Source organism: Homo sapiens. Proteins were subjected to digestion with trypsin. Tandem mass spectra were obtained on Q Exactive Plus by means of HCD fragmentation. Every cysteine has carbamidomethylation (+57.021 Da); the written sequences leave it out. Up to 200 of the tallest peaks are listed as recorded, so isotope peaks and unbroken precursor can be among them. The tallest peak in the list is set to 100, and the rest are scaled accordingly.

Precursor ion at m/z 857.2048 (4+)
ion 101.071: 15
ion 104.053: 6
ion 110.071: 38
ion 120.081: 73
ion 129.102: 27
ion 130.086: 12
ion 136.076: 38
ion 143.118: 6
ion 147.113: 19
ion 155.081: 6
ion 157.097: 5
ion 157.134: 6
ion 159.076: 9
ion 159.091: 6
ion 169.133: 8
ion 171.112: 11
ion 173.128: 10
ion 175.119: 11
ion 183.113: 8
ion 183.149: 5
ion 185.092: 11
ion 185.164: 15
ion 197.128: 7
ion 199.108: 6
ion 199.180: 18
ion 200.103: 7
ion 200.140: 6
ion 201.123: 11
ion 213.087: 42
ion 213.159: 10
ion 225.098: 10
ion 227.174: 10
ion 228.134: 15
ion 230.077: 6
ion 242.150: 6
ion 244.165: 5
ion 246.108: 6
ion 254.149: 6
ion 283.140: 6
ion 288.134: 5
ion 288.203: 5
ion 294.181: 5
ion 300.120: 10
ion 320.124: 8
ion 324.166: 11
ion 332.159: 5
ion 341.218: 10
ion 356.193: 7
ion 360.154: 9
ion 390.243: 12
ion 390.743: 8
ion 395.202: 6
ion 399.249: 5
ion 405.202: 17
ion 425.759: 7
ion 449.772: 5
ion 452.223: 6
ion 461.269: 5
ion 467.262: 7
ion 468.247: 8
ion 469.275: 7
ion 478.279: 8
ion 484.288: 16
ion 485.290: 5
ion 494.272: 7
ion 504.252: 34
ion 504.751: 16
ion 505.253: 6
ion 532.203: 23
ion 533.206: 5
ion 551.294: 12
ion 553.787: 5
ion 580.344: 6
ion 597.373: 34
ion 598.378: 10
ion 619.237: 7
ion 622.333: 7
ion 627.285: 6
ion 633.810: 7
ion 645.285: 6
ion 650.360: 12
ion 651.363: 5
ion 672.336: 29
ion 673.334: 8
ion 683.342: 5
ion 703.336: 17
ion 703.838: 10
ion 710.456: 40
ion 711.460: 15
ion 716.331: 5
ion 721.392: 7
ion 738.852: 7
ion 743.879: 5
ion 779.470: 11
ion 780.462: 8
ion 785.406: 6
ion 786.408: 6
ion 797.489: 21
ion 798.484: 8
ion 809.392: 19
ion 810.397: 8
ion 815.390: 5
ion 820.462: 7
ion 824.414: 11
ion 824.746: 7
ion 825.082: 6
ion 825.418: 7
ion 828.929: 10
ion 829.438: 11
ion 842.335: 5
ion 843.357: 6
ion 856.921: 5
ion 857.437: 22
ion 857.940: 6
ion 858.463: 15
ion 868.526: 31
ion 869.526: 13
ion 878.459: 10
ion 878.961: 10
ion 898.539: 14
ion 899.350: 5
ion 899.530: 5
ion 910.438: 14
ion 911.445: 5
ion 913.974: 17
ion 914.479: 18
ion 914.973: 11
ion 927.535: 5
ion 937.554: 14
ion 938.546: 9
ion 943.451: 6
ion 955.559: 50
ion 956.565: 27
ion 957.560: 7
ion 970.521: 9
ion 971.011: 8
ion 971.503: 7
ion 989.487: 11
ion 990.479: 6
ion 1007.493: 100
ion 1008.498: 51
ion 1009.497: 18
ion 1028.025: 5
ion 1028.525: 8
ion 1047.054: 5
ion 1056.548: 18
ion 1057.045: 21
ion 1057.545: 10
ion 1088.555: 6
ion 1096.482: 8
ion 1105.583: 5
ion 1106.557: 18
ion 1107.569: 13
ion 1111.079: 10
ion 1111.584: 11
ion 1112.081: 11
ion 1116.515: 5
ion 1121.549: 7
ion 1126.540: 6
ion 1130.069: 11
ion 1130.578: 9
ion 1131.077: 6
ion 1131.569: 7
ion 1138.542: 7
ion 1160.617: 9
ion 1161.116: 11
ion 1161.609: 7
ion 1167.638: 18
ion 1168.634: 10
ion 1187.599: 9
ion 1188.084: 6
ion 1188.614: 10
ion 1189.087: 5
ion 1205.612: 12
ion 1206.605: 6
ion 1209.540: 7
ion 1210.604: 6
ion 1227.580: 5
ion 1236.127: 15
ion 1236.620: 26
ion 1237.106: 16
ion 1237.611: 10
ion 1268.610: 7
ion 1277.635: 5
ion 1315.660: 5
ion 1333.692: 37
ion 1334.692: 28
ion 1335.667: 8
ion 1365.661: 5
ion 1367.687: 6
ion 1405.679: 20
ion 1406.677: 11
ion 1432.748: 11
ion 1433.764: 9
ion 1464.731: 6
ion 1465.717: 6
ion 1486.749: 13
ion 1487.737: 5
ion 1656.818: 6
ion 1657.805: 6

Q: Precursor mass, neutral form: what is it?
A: The calculation (m/z − 1.00728) × 4 returns 3424.790 Da.

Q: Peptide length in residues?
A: Number of residues: 34.

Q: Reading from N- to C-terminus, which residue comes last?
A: Lysine (K).

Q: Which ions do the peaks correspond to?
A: y1 +K (147.11); y2 +F (294.18); y4 +SS (468.25); y6 +GF (672.34); y7 +H (809.39); y7++ (405.20); y8 +T (910.44); y9 +P (1007.49); y9++ (504.25); y10 +V (1106.56); y10++ (553.79); y11 +V (1205.61); y13 +GA (1333.69); y14 +V (1432.75); y15++ +H (785.41); y16 +S (1656.82); y16++ (828.93); y17++ +V (878.46); y18++ +A (913.97); y19++ +I (970.52); y20++ +D (1028.03); y21++ +G (1056.55); y22++ +F (1130.07); y23++ +D (1187.60); y24++ +P (1236.13); y24+++ (824.41); b5 (484.29); b6 +L (597.37); b7 +L (710.46); b8 +S (797.49); b8++ (399.25); b9 +A (868.53); b10 +S (955.56); b10++ (478.28); b12 +PD (1167.64); b15 +FGD (1486.75); b15++ (743.88); b21++ (1047.05); b23++ +GA (1111.08); b24++ +V (1160.62); y1-H2O (129.10); y1-NH3 (130.09); y9-H2O (989.49); y10-H2O (1088.56); y11-NH3 (1188.61); y13-H2O (1315.66); y22-NH3++ (1121.55); b3-H2O++ (120.08); b5-NH3 (467.26); b6-NH3 (580.34); b8-H2O (779.47); b8-NH3 (780.46); b8-H2O++ (390.24); b9-H2O++ (425.76); b10-H2O (937.55); b10-NH3 (938.55); b10-H2O++ (469.28); internal AV-CO (143.12); internal VG (157.10); internal SA (159.08); internal VP-CO (169.13); internal AV (171.11); internal LS-CO (173.13); internal LS-H2O (183.11); internal SP (185.09); internal VP (197.13); internal PT (199.11); internal LL-CO (199.18); internal NL-CO (200.14); internal LS (201.12); internal PD (213.09); internal SH (225.10); internal LL (227.17); internal NL (228.13); internal SAS (246.11); internal SPD (300.12); internal DFG (320.12); internal VSH (324.17); internal NLL (341.22); internal GANL (356.19); internal PDF (360.15); internal AVSH (395.20); internal PDFGD (532.20); internal PTHGFS (627.29); internal PDFGDI (645.29); imm(H) (110.07); b8-H2O++ M+1 (390.74); b5 M+1 (485.29); y9++ M+1 (504.75); y9++ M+2 (505.25); internal PDFGD M+1 (533.21); b6 M+1 (598.38); y6 M+1 (673.33); b7 M+1 (711.46); y7 M+1 (810.40); y24+++ M+1 (824.75); y24+++ M+2 (825.08); y24+++ M+3 (825.42); b9 M+1 (869.53); y17++ M+1 (878.96); y8 M+1 (911.45); y18++ M+1 (914.48); y18++ M+2 (914.97); b10 M+1 (956.57); y9 M+1 (1008.50); y9 M+2 (1009.50); y20++ M+1 (1028.53); y21++ M+1 (1057.05); y21++ M+2 (1057.55); y10 M+1 (1107.57); b23++ M+1 (1111.58); b23++ M+2 (1112.08); y22++ M+1 (1130.58); y22++ M+2 (1131.08); y22++ M+3 (1131.57); b24++ M+1 (1161.12); b24++ M+2 (1161.61); b12 M+1 (1168.63); y11 M+1 (1206.61); y24++ M+1 (1236.62); y13 M+1 (1334.69)

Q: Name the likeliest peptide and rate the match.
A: KGANLLLSASPDFGDIAVSHVGAVVPTHGFSSFK
Confidence in the match: 99%
Also possible: nothing close

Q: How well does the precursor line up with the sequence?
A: The theoretical m/z is 857.2018, which gives an error of +3.5 ppm.

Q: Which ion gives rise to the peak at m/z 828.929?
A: m/z 828.929 corresponds to y16++, i.e. the last 16 residues (SHVGAVVPTHGFSSFK), charge 2+.

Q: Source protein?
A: Soluble calcium-activated nucleotidase 1 (CANT1, Q8WVQ1), residues 315 to 348.